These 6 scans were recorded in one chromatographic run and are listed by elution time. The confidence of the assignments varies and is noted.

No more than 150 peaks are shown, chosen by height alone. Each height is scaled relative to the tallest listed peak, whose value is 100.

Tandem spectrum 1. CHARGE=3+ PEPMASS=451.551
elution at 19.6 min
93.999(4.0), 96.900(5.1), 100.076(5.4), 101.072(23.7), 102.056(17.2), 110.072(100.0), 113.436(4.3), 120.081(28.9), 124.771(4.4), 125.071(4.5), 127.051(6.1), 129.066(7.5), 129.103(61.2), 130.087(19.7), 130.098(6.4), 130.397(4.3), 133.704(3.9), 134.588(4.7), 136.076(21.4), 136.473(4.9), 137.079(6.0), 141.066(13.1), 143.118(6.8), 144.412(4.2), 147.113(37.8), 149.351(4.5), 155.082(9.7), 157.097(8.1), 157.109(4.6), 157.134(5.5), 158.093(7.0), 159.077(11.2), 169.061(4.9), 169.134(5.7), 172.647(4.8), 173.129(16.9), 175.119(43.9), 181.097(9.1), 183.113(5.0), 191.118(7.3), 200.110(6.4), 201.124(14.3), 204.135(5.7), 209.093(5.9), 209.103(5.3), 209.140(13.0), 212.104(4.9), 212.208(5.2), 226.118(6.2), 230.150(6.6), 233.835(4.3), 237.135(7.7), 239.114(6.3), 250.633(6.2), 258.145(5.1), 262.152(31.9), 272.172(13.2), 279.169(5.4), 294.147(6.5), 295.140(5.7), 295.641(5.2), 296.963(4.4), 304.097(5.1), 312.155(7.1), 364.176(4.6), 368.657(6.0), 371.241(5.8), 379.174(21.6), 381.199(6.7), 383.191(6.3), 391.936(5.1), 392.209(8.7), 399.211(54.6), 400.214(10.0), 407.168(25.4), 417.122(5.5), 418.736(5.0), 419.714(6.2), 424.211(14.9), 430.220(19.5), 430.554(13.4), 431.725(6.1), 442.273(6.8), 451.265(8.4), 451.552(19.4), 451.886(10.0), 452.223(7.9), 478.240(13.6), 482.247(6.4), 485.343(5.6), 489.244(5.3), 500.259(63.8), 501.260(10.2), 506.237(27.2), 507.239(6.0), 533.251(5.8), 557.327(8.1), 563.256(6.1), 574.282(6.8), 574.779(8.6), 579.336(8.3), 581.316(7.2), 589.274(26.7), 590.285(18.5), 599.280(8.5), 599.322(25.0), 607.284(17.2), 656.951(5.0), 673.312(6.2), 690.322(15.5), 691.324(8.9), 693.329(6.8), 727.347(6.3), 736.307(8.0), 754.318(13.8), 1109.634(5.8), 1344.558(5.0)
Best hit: (-17.03)-QGTHVTM(+15.99)VTHSR
Confidence in the match: 0.99
Share of listed intensity explained: 57%
Bond coverage: 9 of 11
Protein: Pyruvate dehydrogenase E1 component subunit beta (PDHB, A0A671XX00)
Peak assignments: immonium Q = 101.07, immonium H = 110.07, a2 = 141.07, y1-H2O = 157.11, y1-NH3 = 158.09, int(GT) = 159.08, b2 = 169.06, int(VT-CO) = 173.13, y1 = 175.12, int(VT-H2O) = 183.11, y3^2 = 200.11, int(VT) = 201.12, int(HV-CO) = 209.14, int(HV) = 237.14, int(TH) = 239.11, y4^2 = 250.63, y2 = 262.15, b6-H2O^2 = 295.14, b7-H2O^2 = 368.66, a4 = 379.17, y3-H2O = 381.20, y7-CH4SO^2 = 392.21, y3 = 399.21, y3 13C = 400.21, b4 = 407.17, y7^2 = 424.21, p-CH4SO^3 = 430.22, p-CH4SO^3 13C = 430.55, p^3 = 451.55, p^3 13C = 451.89, p^3 13C2 = 452.22, a5 = 478.24, y4-H2O = 482.25, y4 = 500.26, y4 13C = 501.26, b5 = 506.24, b5 13C = 507.24, y5-H2O = 581.32, b6-H2O = 589.27, y5 = 599.32, b6 = 607.28, b7-CH4SO = 690.32, b7-CH4SO 13C = 691.32, b7-H2O = 736.31, b7 = 754.32

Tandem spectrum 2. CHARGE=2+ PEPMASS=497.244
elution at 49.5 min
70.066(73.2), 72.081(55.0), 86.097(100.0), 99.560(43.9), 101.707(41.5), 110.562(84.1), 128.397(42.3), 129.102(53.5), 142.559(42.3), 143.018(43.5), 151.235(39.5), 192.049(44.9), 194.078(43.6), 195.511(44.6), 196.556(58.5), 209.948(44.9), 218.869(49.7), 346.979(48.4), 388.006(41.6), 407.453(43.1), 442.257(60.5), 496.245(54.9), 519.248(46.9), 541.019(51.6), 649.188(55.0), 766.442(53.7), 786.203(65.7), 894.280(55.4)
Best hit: KSC(+57.02)VEQSR
Confidence in the match: 0.60
Peak assignments: immonium V = 72.08, y4 = 519.25

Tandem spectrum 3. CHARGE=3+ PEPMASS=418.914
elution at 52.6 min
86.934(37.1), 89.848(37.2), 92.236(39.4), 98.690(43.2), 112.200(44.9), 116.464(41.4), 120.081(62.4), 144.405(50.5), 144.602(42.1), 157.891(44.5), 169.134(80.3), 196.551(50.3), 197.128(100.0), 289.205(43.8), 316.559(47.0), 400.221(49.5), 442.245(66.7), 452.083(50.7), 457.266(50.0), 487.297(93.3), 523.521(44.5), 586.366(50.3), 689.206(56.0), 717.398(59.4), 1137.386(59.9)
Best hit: EIVPVMVPSRK
Confidence in the match: 0.90
Share of listed intensity explained: 23%
Bond coverage: 4 of 10
Protein: Acetyl-CoA acetyltransferase 2 (ACAT2, A0A671V3K3)
Peak assignments: y7-NH3^2 = 400.22, y8^2 = 457.27, y4 = 487.30, y5 = 586.37, y6 = 717.40

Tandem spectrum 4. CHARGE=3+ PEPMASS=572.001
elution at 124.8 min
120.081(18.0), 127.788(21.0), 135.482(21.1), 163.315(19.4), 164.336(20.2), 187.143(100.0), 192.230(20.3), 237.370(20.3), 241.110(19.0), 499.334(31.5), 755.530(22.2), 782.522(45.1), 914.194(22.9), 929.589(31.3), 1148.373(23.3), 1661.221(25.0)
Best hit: TLEAEQIFGLLPVRK
Confidence in the match: 0.60
Peak assignments: immonium F = 120.08, a2 = 187.14, y4 = 499.33, y7 = 782.52, y8 = 929.59

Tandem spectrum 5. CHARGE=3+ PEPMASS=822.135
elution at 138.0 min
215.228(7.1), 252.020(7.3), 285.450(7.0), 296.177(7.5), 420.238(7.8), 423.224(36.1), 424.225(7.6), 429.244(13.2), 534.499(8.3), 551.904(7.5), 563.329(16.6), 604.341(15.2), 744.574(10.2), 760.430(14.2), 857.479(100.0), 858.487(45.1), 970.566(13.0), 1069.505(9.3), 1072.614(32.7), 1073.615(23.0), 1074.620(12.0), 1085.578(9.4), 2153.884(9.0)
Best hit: LAGAIHPLLDAPPIDIPGVTAGSLR
Confidence in the match: 0.90
Share of listed intensity explained: 80%
Bond coverage: 6 of 24
Protein: Pyridine nucleotide-disulfide oxidoreductase domain-containing protein 2 (pyroxd2, A0A671VYA8)
Peak assignments: y9-H2O^2 = 420.24, int(PPID) = 423.22, int(PPID) 13C = 424.23, y9^2 = 429.24, b6 = 563.33, y6 = 604.34, y8 = 760.43, y9 = 857.48, y9 13C = 858.49, y10 = 970.57, b11 = 1072.61, b11 13C = 1073.62, b11 13C2 = 1074.62

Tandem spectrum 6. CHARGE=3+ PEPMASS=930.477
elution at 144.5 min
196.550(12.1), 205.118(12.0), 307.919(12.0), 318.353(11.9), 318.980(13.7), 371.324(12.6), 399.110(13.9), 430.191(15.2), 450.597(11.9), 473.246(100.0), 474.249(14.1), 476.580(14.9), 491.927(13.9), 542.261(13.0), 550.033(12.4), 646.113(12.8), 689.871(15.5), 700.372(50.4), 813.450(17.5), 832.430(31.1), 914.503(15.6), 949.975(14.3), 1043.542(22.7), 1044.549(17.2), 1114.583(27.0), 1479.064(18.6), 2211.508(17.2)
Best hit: VYASSQWPTLTQEAIAETLNIPSNR
Confidence in the match: 0.90
Share of listed intensity explained: 51%
Bond coverage: 6 of 24
Protein: Xanthine dehydrogenase/oxidase (LOC115577014, A0A671YSL1)
Peak assignments: int(TQEA) = 430.19, y4 = 473.25, y4 13C = 474.25, y6 = 700.37, y7 = 813.45, y8 = 914.50, y9 = 1043.54, y9 13C = 1044.55, y10 = 1114.58

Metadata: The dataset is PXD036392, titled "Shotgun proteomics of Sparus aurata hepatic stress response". Source organism: Sparus aurata. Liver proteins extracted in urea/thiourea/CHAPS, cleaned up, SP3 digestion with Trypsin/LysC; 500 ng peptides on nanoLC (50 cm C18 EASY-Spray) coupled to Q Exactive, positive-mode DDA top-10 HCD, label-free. Recorded for this sample: material: liver; trial: overcrowding; time: 54 days. The sample was digested using trypsin. Which instrument? Q Exactive.